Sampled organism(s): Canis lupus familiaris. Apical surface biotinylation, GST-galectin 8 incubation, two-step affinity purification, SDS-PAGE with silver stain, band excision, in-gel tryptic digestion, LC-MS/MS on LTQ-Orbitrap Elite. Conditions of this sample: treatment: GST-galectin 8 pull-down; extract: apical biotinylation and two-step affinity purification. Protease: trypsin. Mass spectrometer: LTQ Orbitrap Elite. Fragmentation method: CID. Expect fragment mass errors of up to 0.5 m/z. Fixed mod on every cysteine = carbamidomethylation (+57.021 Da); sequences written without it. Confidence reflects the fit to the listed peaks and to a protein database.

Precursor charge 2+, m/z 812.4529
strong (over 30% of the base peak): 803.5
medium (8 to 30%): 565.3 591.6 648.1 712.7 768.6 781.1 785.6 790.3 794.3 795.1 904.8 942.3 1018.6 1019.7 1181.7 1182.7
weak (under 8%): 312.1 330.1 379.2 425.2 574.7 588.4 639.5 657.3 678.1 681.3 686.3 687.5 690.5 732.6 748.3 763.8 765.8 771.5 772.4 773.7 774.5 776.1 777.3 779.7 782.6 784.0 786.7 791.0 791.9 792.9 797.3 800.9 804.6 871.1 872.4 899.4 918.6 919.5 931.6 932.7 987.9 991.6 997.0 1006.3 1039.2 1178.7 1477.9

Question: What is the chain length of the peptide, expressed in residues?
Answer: Residue count: 14.

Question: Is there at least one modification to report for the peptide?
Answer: No, none.

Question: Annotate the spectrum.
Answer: y8 931.6, y9 +S 1018.6, y10 +Y 1181.7, y10++ 591.6, y11++ +I 648.1, y12++ +E 712.7, b3 +EAE 330.1, b8 918.6, b10 +IF 1178.7, b3-H2O 312.1, b4-H2O 425.2, y9 isotope 1019.7, y10 isotope 1182.7

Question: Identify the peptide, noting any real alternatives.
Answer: EAEIYSKPIFVTVK
Confidence in the match: 99%
Not ruled out: nothing close

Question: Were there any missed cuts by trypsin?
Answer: Zero.

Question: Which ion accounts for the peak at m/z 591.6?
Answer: At m/z 591.6: y10++, corresponding to the last 10 residues (YSKPIFVTVK), charge 2+.